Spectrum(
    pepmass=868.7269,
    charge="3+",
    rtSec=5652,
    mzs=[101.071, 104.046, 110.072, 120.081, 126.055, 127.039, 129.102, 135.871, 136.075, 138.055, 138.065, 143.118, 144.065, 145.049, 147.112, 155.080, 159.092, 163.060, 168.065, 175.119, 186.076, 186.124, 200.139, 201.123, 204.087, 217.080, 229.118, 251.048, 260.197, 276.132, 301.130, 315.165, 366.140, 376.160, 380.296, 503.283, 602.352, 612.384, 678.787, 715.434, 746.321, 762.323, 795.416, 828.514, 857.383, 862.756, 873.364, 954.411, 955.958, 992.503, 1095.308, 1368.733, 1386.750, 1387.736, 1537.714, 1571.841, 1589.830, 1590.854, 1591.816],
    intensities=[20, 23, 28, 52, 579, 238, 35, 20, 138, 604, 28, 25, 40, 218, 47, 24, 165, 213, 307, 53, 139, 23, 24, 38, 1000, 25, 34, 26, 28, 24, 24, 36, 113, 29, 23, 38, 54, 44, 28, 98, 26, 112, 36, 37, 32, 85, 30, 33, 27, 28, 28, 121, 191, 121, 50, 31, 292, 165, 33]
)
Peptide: EVN[Glycan:HexNAc2Hex5]DTLLVNELK isolated at M+1
Match confidence: probable
Modified residues: an N-glycan of composition HexNAc2Hex5 on N3; Monoisotopic mass: 2602.1631 Da; Cleavages seen: 7 of 11; Order taken from the database: E1-V2, N3-T5, N9-E10
Ion assignments: y1-H2O = 129.10; HexNAc fragment oxonium = 138.06; HexNAc fragment oxonium = 144.07; y1 = 147.11; HexNAc-2H2O oxonium = 168.07; HexNAc-H2O oxonium = 186.08; a2 = 201.12; HexNAc oxonium = 204.09; internal DT = 217.08; b2 = 229.12; y2 = 260.20; a3 = 315.17; HexHexNAc oxonium = 366.14; y4 = 503.28; y5 = 602.35; y6 = 715.43; Y1 2+ = 795.42; y7 = 828.51; Y0 = 1386.75; Y1 = 1589.83

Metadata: This sample is of Homo sapiens origin. The digesting enzyme was trypsin. Spectra were acquired by HCD fragmentation; the instrument was Q Exactive Plus.